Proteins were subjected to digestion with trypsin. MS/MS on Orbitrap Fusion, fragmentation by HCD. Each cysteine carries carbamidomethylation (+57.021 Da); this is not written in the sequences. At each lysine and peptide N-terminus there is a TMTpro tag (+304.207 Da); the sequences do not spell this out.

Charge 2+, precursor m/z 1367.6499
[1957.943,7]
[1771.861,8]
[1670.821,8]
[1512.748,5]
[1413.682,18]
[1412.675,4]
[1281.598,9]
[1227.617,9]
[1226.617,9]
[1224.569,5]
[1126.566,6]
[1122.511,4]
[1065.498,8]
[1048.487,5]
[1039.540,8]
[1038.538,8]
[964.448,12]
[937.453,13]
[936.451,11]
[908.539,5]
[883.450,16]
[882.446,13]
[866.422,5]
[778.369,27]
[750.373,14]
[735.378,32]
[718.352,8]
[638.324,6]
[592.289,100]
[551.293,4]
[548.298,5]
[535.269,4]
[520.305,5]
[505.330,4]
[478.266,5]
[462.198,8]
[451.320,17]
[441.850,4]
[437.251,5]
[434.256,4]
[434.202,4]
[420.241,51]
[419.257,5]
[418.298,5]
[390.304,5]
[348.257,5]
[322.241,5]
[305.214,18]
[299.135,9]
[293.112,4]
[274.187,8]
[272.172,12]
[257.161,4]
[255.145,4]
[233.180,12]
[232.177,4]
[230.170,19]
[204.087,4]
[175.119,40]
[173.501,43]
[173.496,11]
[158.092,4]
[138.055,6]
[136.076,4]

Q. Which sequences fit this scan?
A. DGDWWTGTVGETSGVFPSNYVR - 99%

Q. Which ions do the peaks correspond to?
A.
175.119,y1
274.187,y2
437.251,y3
551.293,y4
638.324,y5
735.378,y6
882.446,y7
1038.538,y9
1226.617,y11
1412.675,y13
420.241,b1
592.289,b3
778.369,b4
964.448,b5
1065.498,b6
1122.511,b7
158.092,y1-17
257.161,y2-17
718.352,y6-17
750.373,a4
936.451,a5
299.135,int PSN
462.198,int PSNY
136.076,imm. Y
305.214,tag ion
1039.540,y9 isotope
1227.617,y11 isotope